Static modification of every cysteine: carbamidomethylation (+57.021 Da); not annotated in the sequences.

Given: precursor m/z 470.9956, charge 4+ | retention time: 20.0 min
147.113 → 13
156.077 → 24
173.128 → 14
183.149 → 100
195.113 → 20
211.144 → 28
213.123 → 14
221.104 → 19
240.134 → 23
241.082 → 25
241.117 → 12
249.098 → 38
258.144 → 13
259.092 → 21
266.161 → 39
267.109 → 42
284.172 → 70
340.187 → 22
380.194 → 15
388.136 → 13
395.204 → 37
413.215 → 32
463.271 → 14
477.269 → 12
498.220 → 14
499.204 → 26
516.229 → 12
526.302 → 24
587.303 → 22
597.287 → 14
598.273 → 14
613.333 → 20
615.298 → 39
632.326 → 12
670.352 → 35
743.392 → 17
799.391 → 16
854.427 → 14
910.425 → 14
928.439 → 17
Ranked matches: {"KEEEVKPIEEGSLEHK": "99%"}
Modified residues: none | Chemical formula: C81H133N21O30 | Calculated monoisotopic mass: 1879.9527 Da | Mass error: +0.3 ppm | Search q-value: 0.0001 | From protein: PH domain-containing protein (MMYC01_201782, A0A175VVQ1) | Residues: 79-94 | Protein's organism: Madurella mycetomatis | Measured neutral mass: 1879.953 Da | Stretches of unproven order: K1-E2, P7-I8
Interpreted peaks: 183.149 internal PI-CO | 284.172 y2 | 267.109 internal EH | 266.161 y2-H2O | 615.298 b5 | 249.098 internal EH-H2O | 395.204 y3-H2O | 670.352 y6 | 413.215 y3 | 211.144 internal PI | 499.204 b4-NH3 | 241.082 internal EE-H2O | 526.302 y4 | 240.134 b2-H2O | 340.187 internal PIE | 587.303 a5 | 259.092 internal EE | 613.333 y5 | 743.392 b6 | 928.439 y8 | 799.391 y7 | 380.194 y10³⁺ | 910.425 y8-H2O | 498.220 b4-H2O | 597.287 b5-H2O | 598.273 b5-NH3 | 258.144 b2 | 147.113 y1 | 388.136 internal EEE | 477.269 b8²⁺ | 516.229 b4 | 241.117 b2-NH3

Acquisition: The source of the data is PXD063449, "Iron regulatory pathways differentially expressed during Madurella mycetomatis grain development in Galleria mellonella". Sample from Madurella mycetomatis. Conditions of this sample: strain: MM55; material: mycelia; treatment: iron limitation; time: 7 days; medium: iron-deplete yeast nitrogen base with glucose and glutamine, pH 6.5; extract: SDS lysate, FASP tryptic digest. Proteolysis was carried out with trypsin. The instrument in this experiment was Q Exactive; ions were fragmented by HCD.